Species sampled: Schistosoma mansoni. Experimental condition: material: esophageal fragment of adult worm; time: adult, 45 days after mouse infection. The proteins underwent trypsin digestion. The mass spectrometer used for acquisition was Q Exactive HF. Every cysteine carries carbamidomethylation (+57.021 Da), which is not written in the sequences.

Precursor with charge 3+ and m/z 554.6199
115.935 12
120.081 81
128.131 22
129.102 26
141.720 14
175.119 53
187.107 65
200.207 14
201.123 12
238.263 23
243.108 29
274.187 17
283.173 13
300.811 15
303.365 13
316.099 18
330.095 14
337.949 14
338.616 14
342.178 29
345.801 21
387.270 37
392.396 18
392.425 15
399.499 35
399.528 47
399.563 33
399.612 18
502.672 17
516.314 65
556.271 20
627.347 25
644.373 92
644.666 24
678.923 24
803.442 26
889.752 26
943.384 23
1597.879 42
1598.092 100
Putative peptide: DVNQVFSDIQELVR [0.90]
PTMs: none; Error: -2.5 ppm; Intensity explained: 40%; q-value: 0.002; Observed mass: 1660.838 Da; Stretches of unproven order: D1-V5, F6-I9
Ions assigned:
115.935 12 = n/a
120.081 81 = immonium F
128.131 22 = n/a
129.102 26 = n/a
141.720 14 = n/a
175.119 53 = y1
187.107 65 = a2
200.207 14 = n/a
201.123 12 = n/a
238.263 23 = n/a
243.108 29 = n/a
274.187 17 = y2
283.173 13 = n/a
300.811 15 = n/a
303.365 13 = n/a
316.099 18 = n/a
330.095 14 = n/a
337.949 14 = n/a
338.616 14 = n/a
342.178 29 = int VNQ
345.801 21 = n/a
387.270 37 = y3
392.396 18 = n/a
392.425 15 = n/a
399.499 35 = n/a
399.528 47 = n/a
399.563 33 = n/a
399.612 18 = n/a
502.672 17 = n/a
516.314 65 = y4
556.271 20 = b5
627.347 25 = y5-17
644.373 92 = y5
644.666 24 = n/a
678.923 24 = n/a
803.442 26 = n/a
889.752 26 = n/a
943.384 23 = n/a
1597.879 42 = n/a
1598.092 100 = n/a